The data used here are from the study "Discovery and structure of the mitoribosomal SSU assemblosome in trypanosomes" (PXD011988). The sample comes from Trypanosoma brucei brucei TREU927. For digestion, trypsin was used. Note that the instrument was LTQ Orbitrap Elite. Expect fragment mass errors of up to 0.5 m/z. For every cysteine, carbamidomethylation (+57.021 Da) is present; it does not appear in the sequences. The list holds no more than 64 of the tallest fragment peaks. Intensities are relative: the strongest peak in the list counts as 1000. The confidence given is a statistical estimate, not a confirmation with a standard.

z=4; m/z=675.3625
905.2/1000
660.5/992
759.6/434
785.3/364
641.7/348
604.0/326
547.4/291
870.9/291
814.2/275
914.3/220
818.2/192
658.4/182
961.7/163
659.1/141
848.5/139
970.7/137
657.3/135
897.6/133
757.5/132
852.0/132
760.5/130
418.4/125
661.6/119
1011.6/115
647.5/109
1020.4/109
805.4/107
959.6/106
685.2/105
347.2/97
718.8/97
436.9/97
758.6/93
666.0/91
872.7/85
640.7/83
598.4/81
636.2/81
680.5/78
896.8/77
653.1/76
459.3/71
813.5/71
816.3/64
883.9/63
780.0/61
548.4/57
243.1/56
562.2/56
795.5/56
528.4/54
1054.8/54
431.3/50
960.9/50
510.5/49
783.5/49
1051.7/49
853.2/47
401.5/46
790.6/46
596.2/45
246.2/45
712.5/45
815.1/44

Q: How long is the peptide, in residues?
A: Number of residues: 24.

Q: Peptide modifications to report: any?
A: None to report.

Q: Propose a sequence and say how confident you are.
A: NMNVVQRPCIEDGLLSLVLEAVTK - firm

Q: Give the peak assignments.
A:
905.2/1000 b16-H2O^2+
660.5/992 y6
759.6/434 y7
785.3/364 unknown
641.7/348 unknown
604.0/326 unknown
547.4/291 y5
870.9/291 b15^2+
814.2/275 b14^2+
914.3/220 b16^2+
818.2/192 unknown
658.4/182 a6
961.7/163 b17-H2O^2+
659.1/141 unknown
848.5/139 unknown
970.7/137 b17^2+
657.3/135 unknown
897.6/133 unknown
757.5/132 b13^2+
852.0/132 unknown
760.5/130 y7 13C
418.4/125 y4
661.6/119 y6 13C
1011.6/115 unknown
647.5/109 unknown
1020.4/109 b18^2+
805.4/107 unknown
959.6/106 y9
685.2/105 unknown
347.2/97 y3
718.8/97 unknown
436.9/97 y8^2+
758.6/93 unknown
666.0/91 unknown
872.7/85 y8
640.7/83 unknown
598.4/81 unknown
636.2/81 unknown
680.5/78 unknown
896.8/77 unknown
653.1/76 unknown
459.3/71 b4
813.5/71 unknown
816.3/64 unknown
883.9/63 unknown
780.0/61 unknown
548.4/57 y5 13C
243.1/56 unknown
562.2/56 unknown
795.5/56 unknown
528.4/54 unknown
1054.8/54 y10-H2O
431.3/50 a4
960.9/50 unknown
510.5/49 unknown
783.5/49 unknown
1051.7/49 unknown
853.2/47 unknown
401.5/46 unknown
790.6/46 unknown
596.2/45 unknown
246.2/45 b2
712.5/45 unknown
815.1/44 unknown

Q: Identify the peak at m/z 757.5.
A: The peak at m/z 757.5 comes from b13^2+, that is, the first 13 residues (NMNVVQRPCIEDG), charge 2+.